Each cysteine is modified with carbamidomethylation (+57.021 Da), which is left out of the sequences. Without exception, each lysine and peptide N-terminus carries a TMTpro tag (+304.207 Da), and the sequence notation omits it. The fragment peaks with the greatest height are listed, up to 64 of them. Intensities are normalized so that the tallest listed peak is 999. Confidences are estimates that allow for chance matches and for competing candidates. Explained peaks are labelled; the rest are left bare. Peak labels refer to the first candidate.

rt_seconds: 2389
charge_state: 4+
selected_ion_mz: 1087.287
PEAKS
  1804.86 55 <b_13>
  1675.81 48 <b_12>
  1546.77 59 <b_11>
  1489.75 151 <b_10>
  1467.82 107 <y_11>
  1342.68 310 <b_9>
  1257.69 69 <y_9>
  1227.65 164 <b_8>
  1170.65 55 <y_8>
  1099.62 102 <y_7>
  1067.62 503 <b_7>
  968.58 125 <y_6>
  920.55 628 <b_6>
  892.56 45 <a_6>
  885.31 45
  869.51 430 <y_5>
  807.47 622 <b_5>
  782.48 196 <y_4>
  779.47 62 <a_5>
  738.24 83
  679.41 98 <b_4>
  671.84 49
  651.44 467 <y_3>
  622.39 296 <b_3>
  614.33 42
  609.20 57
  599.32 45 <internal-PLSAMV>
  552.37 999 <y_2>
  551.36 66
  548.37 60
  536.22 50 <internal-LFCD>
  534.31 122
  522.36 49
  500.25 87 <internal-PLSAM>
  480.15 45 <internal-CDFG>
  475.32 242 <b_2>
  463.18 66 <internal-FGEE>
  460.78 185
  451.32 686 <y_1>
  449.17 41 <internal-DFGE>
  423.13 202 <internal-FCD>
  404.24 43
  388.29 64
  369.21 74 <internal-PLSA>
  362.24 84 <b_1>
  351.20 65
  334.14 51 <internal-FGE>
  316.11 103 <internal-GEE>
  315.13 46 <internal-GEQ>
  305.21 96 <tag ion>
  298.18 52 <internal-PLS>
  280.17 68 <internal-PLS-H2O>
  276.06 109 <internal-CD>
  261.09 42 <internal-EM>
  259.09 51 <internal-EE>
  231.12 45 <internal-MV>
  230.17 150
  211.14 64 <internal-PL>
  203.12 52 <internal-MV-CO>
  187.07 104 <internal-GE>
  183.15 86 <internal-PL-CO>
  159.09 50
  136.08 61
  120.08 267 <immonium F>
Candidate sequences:
#1 GLFGQLFCDFGEEMVLTDSNGEQPLSAMVSMVTK | almost certain
Mods: only the fixed ones
Chemical formula: C178[13C]14H303N41[15N]4O60S4
Monoisotopic mass: 4345.1276 Da
Cleavages seen: 23 of 33
From protein: Ubiquitin-like modifier-activating enzyme 1 (Uba1, Q02053)
Residues: 193-226
Neutral mass: 4345.119 Da

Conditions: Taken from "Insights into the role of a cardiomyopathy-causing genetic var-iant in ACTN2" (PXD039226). The sample was sourced from Mus musculus. Sample conditions: strain: C57BL/6J; material: embryonic heart ventricle; time: embryonic day 15.5; multiplexed genotypes: wild type and homozygous Actn2 p.Met228Thr (6 each). Cleaved with trypsin. Recorded on Q Exactive HF.